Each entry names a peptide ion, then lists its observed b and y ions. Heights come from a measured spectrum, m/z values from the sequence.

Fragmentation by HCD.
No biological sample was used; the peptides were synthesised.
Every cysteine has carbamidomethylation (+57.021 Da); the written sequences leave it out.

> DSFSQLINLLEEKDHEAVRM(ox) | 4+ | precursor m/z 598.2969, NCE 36
(1259.568 5) <y10> / (1021.023 5) <y17²⁺> /
(1001.483 4) <y8> / (913.477 35) <y15²⁺> /
(873.388 8) <y7> / (856.935 53) <y14²⁺> /
(800.393 100) <y13²⁺> / (791.393 15) <b7> /
(759.396 7) <b13²⁺> / (758.361 15) <y6> /
(743.372 27) <y12²⁺> / (730.040 5) <y18³⁺> /
(686.830 74) <y11²⁺> / (681.018 15) <y17³⁺> /
(678.309 16) <b6> / (652.007 4) <y16³⁺> /
(630.288 46) <y10²⁺> / (621.302 28) <y5> /
(609.321 13) <y15³⁺> / (571.626 12) <y14³⁺> /
(565.767 18) <y9²⁺> / (565.225 3) <b5> /
(533.931 7) <y13³⁺> / (501.245 13) <y8²⁺> /
(495.917 3) <y12³⁺> / (492.260 17) <y4> /
(437.167 6) <b4> / (421.223 5) <y3> /
(379.684 9) <y6²⁺> / (350.135 9) <b3> /
(322.154 8) <y2> / (203.066 37) <b2> /
(166.053 33) <y1>

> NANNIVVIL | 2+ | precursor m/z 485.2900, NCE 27
(838.478 64) <b8> / (725.394 96) <b7> /
(245.186 61) <y2> / (132.102 100) <y1>

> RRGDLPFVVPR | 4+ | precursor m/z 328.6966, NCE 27
(842.463 7) <b7> / (695.395 1) <b6> /
(617.377 2) <y5> / (598.342 1) <b5> /
(485.258 3) <b4> / (471.774 16) <y8²⁺> /
(471.269 29) <b8²⁺> / (470.309 22) <y4> /
(421.735 100) <b7²⁺> / (371.240 35) <y3> /
(348.201 32) <b6²⁺> / (313.210 1) <b2> /
(299.675 59) <b5²⁺> / (272.172 74) <y2> /
(243.133 59) <b4²⁺> / (186.124 1) <y3²⁺> /
(175.119 26) <y1> / (157.108 1) <b2²⁺> /
(136.589 2) <y2²⁺>

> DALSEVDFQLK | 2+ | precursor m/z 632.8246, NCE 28
(965.494 100) <y8> / (878.462 34) <y7> /
(749.419 39) <y6> / (650.351 29) <y5> /
(539.793 16) <y9²⁺> / (535.324 13) <y4> /
(387.187 11) <b4> / (300.155 34) <b3> /
(187.071 43) <b2> / (147.113 43) <y1>